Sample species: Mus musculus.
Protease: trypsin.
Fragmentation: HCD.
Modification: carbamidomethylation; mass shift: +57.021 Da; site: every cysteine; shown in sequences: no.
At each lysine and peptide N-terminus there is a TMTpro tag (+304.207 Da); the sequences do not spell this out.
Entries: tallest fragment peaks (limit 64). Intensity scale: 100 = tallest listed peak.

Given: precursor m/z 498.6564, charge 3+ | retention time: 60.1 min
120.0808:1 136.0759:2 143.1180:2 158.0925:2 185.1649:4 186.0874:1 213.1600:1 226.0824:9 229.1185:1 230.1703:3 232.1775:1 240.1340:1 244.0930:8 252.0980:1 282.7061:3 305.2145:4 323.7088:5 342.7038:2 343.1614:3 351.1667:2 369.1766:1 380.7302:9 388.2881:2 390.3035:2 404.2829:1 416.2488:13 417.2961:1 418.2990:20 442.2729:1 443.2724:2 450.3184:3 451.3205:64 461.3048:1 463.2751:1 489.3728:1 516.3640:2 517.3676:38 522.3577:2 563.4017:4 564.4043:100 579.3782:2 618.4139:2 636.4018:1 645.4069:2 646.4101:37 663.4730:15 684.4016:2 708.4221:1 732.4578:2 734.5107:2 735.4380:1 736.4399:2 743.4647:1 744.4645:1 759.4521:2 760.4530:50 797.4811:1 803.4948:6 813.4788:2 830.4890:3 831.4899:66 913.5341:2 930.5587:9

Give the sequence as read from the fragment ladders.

The precursor appears at m/z 498.6564 with charge 3+; its neutral mass is 1492.947 Da.

Starting from water plus a proton (19.018), the y series reads from the C-terminus:
y1 451.3205: +432.3027 = K(+304.21)
y2 564.4043: +113.0838 = L/I
y3 663.4730: +99.0687 = V
y4 734.5107: +71.0377 = A
Remaining mass between the last y ion and MH+: 759.44 = a gap, not read here

Reading from the N-terminal end, the b series starts at a proton (1.007):
b1 418.2990: +417.2917 = L/I with the terminal +304.21
b2 517.3676: +99.0686 = V
b3 646.4101: +129.0425 = E
b4 760.4530: +114.0429 = N
b5 831.4899: +71.0369 = A
b6 930.5587: +99.0688 = V
From: last b ion; to: whole peptide (MH+ - H2O); difference: 545.39 = a gap that may be K(+304.21) + L/I (this step gives no order)

Record: peptide LVENAVLK, matched; mass 1492.947 Da, calculated. These steps cannot tell L from I.

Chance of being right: 0.99
Fragment ions: y2+ = 564.4043, b5+ = 831.4899, y1+ = 451.3205, b4+ = 760.4530, b2+ = 517.3676, b3+ = 646.4101, b1+ = 418.2990, y3+ = 663.4730, b6+ = 930.5587, internal EN-H2O = 226.0824, internal EN = 244.0930, a5+ = 803.4948, internal VL-CO = 185.1649, whole tag = 305.2145, y2++ = 282.7061, internal VEN = 343.1614, internal NA-CO = 158.0925, a4+ = 732.4578, a1+ = 390.3035, b6-NH3+ = 913.5341, y4+ = 734.5107, b5-H2O+ = 813.4788, a3+ = 618.4139, internal VE = 229.1185, a2+ = 489.3728, internal VL = 213.1600, internal NA = 186.0874